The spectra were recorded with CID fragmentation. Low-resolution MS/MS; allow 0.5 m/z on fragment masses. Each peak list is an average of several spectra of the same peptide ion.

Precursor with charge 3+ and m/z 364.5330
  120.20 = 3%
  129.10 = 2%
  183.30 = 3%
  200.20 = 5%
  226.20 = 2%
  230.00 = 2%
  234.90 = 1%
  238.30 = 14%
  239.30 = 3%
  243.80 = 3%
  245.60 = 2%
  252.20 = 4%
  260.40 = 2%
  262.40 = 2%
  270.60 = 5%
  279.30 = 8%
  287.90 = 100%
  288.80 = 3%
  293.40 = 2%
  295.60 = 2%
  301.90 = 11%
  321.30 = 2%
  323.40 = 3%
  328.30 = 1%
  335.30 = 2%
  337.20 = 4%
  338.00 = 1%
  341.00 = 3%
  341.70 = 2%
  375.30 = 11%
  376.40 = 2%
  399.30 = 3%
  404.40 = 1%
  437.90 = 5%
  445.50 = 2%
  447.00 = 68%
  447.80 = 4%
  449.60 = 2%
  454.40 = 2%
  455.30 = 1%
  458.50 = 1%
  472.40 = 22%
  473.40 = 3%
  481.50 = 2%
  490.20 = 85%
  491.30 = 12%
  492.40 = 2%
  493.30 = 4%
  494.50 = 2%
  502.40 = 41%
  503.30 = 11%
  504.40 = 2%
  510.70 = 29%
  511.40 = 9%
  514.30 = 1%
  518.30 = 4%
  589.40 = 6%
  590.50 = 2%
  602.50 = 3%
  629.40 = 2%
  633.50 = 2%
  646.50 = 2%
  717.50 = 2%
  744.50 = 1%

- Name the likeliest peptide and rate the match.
  AQRFVDDKL
P(correct): 99%

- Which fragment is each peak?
  490.20 [y(4)] | 447.00 [y(7)^2] | 510.70 [y(8)^2] | 491.30 [y(4) isotope] | 301.90 [b(5)^2] | 375.30 [y(3)] | 589.40 [y(5)] | 200.20 [b(2)] | 252.20 [b(4)^2] | 120.20 [immonium F] | 602.50 [b(5)] | 260.40 [y(2)] | 376.40 [y(3) isotope] | 590.50 [y(5) isotope]

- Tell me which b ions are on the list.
  b2, b4 and b5.

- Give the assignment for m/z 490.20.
  At m/z 490.20 the ion is y(4), which denotes the last 4 residues (DDKL), charge 1+.

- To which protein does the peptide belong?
  Heat shock protein hsp9 (hsp9, P50519), residues 60 to 68.

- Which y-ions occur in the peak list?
  y2, y3, y4, y5, y7 and y8.